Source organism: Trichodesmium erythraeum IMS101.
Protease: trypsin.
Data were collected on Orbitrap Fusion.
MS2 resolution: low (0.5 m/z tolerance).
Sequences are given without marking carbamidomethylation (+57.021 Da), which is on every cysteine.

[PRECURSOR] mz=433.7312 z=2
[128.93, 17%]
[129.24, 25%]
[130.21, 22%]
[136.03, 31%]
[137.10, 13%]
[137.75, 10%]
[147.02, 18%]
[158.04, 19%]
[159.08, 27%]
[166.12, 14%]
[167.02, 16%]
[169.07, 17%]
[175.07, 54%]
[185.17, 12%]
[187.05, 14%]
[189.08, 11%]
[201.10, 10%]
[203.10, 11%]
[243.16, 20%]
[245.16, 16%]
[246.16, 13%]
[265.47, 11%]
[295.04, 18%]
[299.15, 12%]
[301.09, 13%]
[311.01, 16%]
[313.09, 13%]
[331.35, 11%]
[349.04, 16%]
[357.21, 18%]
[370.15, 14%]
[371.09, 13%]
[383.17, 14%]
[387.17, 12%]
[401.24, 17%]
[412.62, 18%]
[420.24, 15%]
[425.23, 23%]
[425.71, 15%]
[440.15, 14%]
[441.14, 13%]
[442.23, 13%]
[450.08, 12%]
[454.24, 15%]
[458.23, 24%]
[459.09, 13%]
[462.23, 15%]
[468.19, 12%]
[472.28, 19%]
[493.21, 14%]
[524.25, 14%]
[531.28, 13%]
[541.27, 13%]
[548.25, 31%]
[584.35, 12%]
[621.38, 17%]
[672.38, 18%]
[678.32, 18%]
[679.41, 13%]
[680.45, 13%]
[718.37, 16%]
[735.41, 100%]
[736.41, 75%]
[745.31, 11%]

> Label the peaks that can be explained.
{"y1+ +R": 175.07, "y3+ +LI": 401.24, "y4+ +G": 458.23, "y5+ +Y": 621.38, "y6+ +G": 678.32, "y7+ +G": 735.41, "b2+ +MG": 189.08, "y1-NH3+": 158.04, "y7-NH3+": 718.37, "imm(Y)": 136.03}

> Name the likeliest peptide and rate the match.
{"MGGYGLIR": "99%"}

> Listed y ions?
y1, y3, y4, y5, y6 and y7.